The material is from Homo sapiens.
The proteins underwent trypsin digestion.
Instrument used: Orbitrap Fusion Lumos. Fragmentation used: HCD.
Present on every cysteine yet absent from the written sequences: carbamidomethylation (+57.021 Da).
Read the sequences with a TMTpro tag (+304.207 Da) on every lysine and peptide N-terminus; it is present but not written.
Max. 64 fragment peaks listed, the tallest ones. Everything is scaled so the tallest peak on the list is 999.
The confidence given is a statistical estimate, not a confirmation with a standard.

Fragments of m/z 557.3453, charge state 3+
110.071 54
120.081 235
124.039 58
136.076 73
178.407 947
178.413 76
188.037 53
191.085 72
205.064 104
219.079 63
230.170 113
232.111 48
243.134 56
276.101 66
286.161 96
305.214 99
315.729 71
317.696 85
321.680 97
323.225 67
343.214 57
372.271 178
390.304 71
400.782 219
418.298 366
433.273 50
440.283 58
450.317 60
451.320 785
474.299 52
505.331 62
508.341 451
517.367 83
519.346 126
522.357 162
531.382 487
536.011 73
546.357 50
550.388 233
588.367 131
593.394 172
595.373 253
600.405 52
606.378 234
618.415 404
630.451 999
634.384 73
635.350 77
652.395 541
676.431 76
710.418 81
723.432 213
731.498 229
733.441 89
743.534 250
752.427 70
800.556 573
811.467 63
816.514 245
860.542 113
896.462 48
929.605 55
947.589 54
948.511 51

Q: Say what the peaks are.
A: {"451.320": "y1", "508.341": "y2", "595.373": "y3", "652.395": "y4", "723.432": "y5", "418.298": "b1", "531.382": "b2", "630.451": "b3", "743.534": "b4", "800.556": "b5", "947.589": "b6", "634.384": "y4-H2O", "317.696": "y4-H2O++", "390.304": "a1", "536.011": "precursor-CH4SO+++", "191.085": "internal-M[+15.9949]A-CO", "205.064": "internal-GM[+15.9949]", "219.079": "internal-M[+15.9949]A", "276.101": "internal-GM[+15.9949]A", "305.214": "tag ion"}

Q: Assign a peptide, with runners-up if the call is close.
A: LLVLGM[+15.9949]AGSGK (prob. 99%)

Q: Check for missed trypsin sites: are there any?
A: Missed sites: 0.

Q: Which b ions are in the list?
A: b1, b2, b3, b4, b5 and b6.

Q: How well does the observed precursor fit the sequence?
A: Using the theoretical m/z of 557.3437, one obtains an error of +2.8 ppm.

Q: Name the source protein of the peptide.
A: GPN-loop GTPase 1 (GPN1, Q9HCN4), residues 22 to 32.